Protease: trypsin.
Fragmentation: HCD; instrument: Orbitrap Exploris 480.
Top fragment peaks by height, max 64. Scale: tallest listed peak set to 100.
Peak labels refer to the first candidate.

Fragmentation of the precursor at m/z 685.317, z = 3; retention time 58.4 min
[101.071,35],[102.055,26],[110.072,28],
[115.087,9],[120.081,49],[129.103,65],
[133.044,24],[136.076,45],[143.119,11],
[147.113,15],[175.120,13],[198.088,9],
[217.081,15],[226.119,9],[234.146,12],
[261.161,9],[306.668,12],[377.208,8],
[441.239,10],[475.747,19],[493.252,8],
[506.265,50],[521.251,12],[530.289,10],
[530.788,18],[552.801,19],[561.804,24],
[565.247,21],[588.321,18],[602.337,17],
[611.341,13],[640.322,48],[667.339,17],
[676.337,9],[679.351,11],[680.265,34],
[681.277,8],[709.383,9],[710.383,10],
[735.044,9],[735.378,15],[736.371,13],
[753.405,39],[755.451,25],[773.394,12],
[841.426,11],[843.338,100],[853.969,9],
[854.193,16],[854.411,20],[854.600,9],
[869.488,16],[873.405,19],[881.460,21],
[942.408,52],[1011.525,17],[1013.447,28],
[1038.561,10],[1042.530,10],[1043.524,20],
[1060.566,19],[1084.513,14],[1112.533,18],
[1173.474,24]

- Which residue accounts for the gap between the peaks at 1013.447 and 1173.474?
  Observed difference: 160.027. Matching residue: cysteine (C) with carbamidomethylation. Residue mass: 160.031.

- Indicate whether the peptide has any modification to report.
  Yes, carbamidomethylation on C8.

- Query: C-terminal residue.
  Lysine, symbol K.

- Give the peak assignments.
  843.338 y7, 129.103 y1-H2O, 942.408 y8, 120.081 imm. F, 640.322 b5, 136.076 imm. Y, 753.405 b6, 101.071 imm. Q, 110.072 imm. H, 1013.447 y9, 102.055 imm. E, 1173.474 y10, 133.044 imm. C(cam), 565.247 y5, 881.460 b7, 1112.533 b9, 147.113 y1, 217.081 internal ES, 234.146 y2, 521.251 b8++, 441.239 b7++, 261.161 internal FI, 493.252 b4, 377.208 b6++

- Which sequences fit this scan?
  - LHQNFIQC[+57.0215]AVYDSDESK, 99%

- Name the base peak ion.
  m/z 843.338 is assigned as y7, that is, the last 7 residues (YDSDESK), charge 1+.